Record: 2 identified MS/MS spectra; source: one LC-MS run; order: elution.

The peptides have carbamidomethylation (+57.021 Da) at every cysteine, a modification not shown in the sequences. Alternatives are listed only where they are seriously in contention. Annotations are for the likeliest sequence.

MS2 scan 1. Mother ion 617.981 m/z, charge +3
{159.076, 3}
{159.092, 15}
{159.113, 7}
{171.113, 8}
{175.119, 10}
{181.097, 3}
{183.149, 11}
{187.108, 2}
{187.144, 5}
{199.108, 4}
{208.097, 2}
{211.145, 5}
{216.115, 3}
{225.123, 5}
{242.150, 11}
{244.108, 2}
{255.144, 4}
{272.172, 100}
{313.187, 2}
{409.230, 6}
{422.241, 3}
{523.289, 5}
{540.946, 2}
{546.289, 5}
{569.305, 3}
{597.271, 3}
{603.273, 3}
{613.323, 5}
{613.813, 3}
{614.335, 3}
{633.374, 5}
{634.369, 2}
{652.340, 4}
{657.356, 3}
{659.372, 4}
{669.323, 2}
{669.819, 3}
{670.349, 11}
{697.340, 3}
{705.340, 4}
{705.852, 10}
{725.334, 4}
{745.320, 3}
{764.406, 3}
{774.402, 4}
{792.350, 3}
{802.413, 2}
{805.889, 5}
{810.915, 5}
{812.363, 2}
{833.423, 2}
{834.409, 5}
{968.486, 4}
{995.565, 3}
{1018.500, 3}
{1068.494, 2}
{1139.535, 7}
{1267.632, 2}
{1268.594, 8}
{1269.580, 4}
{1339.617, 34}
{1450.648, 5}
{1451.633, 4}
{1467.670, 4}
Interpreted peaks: 175.119 y1, 272.172 y2, 834.409 y7, 705.852 y12^2, 805.889 y14^2, 242.150 b2, 313.187 b3, 792.350 b7, 255.144 y2-NH3, 697.340 y12-NH3^2, 225.123 b2-NH3
Rank 1: LQAEAQELLGYQVDPR with a sodium ion in place of a proton (+21.982 Da); the site is not settled (highly likely)
Measured neutral mass: 1850.921 Da

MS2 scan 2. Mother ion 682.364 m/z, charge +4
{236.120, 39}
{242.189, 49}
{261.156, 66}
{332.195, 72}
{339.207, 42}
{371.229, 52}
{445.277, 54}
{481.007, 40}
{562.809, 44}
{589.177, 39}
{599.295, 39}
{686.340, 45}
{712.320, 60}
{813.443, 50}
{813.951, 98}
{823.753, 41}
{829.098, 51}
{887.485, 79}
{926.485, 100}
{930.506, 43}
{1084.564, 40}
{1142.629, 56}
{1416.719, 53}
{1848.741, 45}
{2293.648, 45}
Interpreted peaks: 261.156 y2, 332.195 y3, 445.277 y4, 926.485 y8, 813.443 y14^2, 930.506 y16^2, 242.189 b2, 371.229 b3, 1084.564 b18^2, 813.951 y14^2+i
Rank 1: LKEVQMHSFPLQFTLHCALLANK at M+1 (highly likely)
Measured neutral mass: 2725.427 Da (M+1 peak)

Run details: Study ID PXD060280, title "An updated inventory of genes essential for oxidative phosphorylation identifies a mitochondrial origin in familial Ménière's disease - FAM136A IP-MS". Sample from Homo sapiens. Proteolytic enzyme: trypsin. Recorded with HCD fragmentation (instrument: Orbitrap Exploris 480).